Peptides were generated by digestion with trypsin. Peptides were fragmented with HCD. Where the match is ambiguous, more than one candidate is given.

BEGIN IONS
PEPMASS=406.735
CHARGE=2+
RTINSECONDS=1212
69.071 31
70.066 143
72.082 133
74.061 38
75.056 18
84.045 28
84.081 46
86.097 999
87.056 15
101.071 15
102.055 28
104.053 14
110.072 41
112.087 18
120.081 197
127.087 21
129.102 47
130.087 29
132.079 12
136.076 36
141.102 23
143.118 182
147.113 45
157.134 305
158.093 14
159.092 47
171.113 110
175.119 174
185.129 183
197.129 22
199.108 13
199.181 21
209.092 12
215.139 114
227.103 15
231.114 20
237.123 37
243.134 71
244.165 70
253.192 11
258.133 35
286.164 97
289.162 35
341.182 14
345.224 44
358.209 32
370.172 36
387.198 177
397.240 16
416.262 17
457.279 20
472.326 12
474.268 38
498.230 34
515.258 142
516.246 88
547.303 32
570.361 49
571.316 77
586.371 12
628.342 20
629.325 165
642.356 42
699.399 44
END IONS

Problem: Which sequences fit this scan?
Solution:
1) GIAPEGIR, 98%

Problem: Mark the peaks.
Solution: 70.07 immonium P | 84.05 immonium E-H2O | 86.10 immonium L/I | 102.06 immonium E | 112.09 immonium R-NH3 | 143.12 a2 | 157.13 internal-IA-CO | 158.09 y1-NH3 | 171.11 b2 | 175.12 y1 | 185.13 internal-IA | 199.11 internal-PE-CO | 209.09 internal-PE-H2O | 227.10 internal-PE | 286.16 y5^2+ | 345.22 y3 | 474.27 y4 | 571.32 y5 | 642.36 y6